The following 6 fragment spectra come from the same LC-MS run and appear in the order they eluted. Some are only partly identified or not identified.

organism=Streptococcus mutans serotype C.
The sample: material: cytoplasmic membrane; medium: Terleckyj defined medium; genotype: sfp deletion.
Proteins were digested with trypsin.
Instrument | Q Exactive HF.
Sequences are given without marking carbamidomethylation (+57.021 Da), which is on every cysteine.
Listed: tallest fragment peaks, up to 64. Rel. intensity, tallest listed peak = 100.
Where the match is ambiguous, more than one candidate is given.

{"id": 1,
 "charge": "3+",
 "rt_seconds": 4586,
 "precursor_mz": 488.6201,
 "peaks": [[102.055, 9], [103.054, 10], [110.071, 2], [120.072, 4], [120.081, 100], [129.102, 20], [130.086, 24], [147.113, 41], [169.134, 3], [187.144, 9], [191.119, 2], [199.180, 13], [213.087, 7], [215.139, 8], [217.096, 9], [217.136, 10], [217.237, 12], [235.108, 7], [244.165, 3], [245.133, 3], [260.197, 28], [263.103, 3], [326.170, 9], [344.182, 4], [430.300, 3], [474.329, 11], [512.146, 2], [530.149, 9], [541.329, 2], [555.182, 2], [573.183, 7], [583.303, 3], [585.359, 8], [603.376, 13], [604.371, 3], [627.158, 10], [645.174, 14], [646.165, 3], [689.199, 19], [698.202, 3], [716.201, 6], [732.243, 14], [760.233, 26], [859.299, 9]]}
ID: LEAQKTYKELLK [30%]
Ions assigned:
102.055: E immonium
129.102: y1-H2O
130.086: y1-NH3
147.113: y1
187.144: y3^2
215.139: a2
260.197: y2

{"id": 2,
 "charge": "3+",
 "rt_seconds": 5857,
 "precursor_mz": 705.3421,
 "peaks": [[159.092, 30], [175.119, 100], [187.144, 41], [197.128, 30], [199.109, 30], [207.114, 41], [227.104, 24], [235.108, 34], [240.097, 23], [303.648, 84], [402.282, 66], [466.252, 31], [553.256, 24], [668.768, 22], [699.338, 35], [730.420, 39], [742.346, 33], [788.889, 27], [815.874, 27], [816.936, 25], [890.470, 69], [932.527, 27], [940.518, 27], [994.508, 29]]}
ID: unknown

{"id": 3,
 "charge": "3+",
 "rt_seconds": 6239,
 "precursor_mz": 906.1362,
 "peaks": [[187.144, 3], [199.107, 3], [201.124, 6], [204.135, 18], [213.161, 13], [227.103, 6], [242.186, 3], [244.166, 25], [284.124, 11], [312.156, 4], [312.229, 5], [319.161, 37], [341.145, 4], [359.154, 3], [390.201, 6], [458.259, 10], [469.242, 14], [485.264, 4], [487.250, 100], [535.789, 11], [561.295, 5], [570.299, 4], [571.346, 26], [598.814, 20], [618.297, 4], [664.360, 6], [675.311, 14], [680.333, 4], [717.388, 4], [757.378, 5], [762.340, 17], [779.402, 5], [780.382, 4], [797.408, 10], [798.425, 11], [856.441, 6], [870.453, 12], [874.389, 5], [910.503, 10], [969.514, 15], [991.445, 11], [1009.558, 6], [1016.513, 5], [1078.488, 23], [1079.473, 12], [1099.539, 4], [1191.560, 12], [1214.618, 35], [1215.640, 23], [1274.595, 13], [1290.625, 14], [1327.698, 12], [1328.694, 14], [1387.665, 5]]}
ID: DTLKIPSDVTSGIVVLSTQSGMPADGK [99%]
Ions assigned:
201.124: VT internal
204.135: y2
213.161: IV internal
242.186: LK internal
284.124: PAD internal
312.156: b3-H2O
312.229: IVV internal
319.161: y3
341.145: PADG internal
390.201: y4
458.259: b4
469.242: y5-H2O
485.264: b9^2
487.250: y5
535.789: b10^2
570.299: b11-H2O^2
571.346: b5
598.814: b12-H2O^2
618.297: y6
664.360: b13^2
675.311: y7
762.340: y8
870.453: b8
969.514: b9
991.445: y10
1016.513: y21-NH3^2
1078.488: y11
1191.560: y12
1214.618: b12
1290.625: y13
1327.698: b13
1328.694: b13 M+1

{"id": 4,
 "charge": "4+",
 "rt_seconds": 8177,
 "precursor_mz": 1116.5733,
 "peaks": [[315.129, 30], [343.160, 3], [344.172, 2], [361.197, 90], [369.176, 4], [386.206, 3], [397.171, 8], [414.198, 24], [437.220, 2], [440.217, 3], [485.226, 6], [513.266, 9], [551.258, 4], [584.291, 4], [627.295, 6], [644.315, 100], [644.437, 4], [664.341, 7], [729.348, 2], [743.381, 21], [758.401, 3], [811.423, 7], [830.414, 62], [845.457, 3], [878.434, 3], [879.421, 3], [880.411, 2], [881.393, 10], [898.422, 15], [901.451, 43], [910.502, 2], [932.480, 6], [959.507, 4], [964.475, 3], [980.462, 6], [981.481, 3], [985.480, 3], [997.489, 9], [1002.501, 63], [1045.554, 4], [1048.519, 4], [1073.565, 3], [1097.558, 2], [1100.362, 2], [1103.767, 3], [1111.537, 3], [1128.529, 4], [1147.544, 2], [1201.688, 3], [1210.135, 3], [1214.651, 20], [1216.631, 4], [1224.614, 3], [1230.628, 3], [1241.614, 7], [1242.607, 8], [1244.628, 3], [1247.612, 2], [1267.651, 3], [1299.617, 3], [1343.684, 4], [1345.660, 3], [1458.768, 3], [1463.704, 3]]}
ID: no confident match

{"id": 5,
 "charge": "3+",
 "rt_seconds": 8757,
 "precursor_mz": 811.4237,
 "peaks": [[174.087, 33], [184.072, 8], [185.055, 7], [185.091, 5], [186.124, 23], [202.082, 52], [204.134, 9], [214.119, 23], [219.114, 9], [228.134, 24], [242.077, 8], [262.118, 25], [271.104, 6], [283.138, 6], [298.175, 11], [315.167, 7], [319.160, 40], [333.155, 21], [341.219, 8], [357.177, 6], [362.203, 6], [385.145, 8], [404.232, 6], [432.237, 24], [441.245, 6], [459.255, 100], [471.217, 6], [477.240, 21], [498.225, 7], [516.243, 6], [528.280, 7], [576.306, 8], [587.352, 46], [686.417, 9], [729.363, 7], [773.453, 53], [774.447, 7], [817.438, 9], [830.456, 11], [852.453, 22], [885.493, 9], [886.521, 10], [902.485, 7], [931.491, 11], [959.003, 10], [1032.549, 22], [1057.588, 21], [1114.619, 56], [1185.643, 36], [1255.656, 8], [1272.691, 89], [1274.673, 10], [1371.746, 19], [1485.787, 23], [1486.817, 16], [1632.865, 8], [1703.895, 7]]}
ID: not identified

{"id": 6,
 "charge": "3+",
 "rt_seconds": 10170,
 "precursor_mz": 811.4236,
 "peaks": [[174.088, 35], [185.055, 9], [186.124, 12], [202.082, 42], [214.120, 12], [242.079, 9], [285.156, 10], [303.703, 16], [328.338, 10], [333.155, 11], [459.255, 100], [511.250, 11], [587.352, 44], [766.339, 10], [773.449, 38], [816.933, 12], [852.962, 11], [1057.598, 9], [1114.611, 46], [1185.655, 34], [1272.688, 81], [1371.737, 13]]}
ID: unassigned